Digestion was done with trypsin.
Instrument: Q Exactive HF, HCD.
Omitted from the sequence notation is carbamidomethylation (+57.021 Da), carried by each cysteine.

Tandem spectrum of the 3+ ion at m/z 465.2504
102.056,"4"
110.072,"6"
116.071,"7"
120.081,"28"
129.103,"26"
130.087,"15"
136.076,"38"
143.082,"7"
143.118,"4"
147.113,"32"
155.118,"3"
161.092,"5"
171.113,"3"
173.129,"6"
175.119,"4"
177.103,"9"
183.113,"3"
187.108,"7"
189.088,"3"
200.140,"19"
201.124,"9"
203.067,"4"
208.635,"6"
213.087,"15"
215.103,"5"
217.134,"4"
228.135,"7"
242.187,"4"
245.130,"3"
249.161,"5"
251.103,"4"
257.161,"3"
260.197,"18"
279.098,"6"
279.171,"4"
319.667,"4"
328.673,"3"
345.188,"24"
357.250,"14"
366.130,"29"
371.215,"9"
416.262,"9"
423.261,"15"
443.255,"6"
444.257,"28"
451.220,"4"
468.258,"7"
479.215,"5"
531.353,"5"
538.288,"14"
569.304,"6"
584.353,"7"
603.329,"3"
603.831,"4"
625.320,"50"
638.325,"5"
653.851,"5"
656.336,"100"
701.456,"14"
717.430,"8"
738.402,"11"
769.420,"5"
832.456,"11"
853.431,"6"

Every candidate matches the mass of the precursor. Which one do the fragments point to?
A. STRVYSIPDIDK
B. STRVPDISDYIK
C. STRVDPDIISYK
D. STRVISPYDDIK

STRVPDISDYIK, candidate B. Matched fragment ions of the b and y series: 6 for A, 15 for B, 9 for C and 9 for D.

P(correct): 99%
Interpreted peaks: [(656.336, "b6"), (625.320, "y5"), (136.076, "imm. Y"), (147.113, "y1"), (366.130, "int(SDY)"), (444.257, "b4"), (129.103, "y1-H2O"), (345.188, "b3"), (260.197, "y2"), (130.087, "y1-NH3"), (423.261, "y3"), (213.087, "int(PD)"), (538.288, "y4"), (738.402, "y6"), (201.124, "int(IS)"), (416.262, "a4"), (468.258, "int(RVPD)"), (853.431, "y7"), (173.129, "int(IS-CO)"), (279.098, "int(DY)"), (638.325, "b6-H2O"), (161.092, "a2"), (653.851, "y11^2"), (479.215, "int(ISDY)"), (769.420, "b7"), (203.067, "int(SD)"), (251.103, "int(DY-CO)"), (319.667, "b6-H2O^2"), (242.187, "y2-H2O"), (603.831, "y10^2+i"), (328.673, "b6^2"), (189.088, "b2"), (603.329, "y10^2"), (183.113, "int(IS-H2O)")]